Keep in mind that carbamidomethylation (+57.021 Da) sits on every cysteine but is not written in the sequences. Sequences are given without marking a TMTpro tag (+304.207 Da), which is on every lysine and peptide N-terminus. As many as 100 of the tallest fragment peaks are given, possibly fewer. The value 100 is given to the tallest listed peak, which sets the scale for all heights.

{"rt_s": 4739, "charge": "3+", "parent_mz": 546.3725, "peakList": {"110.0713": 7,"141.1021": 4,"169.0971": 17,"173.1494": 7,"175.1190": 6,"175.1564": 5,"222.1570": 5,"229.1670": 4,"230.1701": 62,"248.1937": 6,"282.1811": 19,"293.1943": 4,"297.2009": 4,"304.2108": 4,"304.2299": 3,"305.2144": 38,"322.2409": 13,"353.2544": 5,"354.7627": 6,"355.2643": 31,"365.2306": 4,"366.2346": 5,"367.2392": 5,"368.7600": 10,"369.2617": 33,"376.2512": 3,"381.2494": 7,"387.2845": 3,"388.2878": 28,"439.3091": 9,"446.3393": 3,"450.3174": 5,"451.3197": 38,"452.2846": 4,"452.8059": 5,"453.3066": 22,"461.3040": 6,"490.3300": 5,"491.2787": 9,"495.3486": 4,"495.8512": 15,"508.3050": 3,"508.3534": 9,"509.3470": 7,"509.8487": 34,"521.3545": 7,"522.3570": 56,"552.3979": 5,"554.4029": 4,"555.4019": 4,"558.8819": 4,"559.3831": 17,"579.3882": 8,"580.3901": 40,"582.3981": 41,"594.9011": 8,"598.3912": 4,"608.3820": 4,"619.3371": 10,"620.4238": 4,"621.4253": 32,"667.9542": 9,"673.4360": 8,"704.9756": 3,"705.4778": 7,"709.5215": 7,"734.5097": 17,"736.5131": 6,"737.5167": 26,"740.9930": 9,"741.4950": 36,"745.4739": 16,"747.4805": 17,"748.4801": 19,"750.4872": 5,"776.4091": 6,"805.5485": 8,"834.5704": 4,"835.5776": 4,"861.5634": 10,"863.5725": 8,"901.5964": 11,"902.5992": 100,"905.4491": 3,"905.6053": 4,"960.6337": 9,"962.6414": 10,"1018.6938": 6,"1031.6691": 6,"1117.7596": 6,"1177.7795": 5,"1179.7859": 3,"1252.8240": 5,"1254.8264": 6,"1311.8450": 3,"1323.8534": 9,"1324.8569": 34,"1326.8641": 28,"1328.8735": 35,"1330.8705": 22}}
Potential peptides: {"KPALAPK": 0.40, "KPAIAPK": 0.40}
Mass alone cannot separate the I and L versions.
Fragment matches for the first candidate: 451.3197 (y1), 305.2144 (tag ion), 509.8487 (b4 2+), 369.2617 (b1 2+), 737.5167 (b1), 453.3066 (b3 2+), 709.5215 (a1), 1018.6938 (b4), 905.6053 (b3), 834.5704 (b2)

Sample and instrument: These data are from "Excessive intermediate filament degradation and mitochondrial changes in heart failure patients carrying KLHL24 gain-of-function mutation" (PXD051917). The sample originates from Homo sapiens. The peptides come from proteins digested with trypsin. Acquisition details: instrument Orbitrap Exploris 480, fragmentation HCD.